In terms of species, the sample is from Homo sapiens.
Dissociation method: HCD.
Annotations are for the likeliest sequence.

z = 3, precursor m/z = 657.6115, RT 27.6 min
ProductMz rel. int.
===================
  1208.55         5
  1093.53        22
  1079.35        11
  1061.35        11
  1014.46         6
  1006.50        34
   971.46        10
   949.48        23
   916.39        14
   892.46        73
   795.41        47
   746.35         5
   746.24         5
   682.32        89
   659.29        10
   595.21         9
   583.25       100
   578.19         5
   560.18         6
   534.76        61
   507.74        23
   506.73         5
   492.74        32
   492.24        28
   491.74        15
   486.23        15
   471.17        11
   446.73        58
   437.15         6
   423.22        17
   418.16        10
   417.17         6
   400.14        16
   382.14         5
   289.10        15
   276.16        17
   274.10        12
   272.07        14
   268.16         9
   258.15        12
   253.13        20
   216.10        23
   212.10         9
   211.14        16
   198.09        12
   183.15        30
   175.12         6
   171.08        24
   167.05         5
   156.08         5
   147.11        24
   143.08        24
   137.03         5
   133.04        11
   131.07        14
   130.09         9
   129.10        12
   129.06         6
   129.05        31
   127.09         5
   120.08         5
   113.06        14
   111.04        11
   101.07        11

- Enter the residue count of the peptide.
  Its length is 19 residues.

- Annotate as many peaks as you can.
  583.25 [y4], 682.32 [y5], 892.46 [y7], 446.73 [y7++], 795.41 [y6], 1006.50 [y9], 183.15 [internal PL-CO], 147.11 [y1], 949.48 [y8], 216.10 [b3], 1093.53 [y10], 423.22 [y3], 276.16 [y2], 211.14 [internal PL], 289.10 [internal C(cam)Q], 129.10 [y1-H2O], 274.10 [internal GTD], 258.15 [y2-H2O], 198.09 [b3-H2O], 101.07 [immonium Q], 1061.35 [b12-H2O], 133.04 [immonium C(cam)], 418.16 [b5], 130.09 [y1-NH3], 268.16 [internal GPL], 212.10 [internal GGP], 560.18 [b6-H2O], 437.15 [internal C(cam)FE], 746.35 [internal PLVC(cam)FE], 120.08 [immonium F], 578.19 [b6], 746.24 [b8-NH3]

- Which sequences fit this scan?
  GGTDSC(cam)QGDSGGPLVC(cam)FEK (almost certain)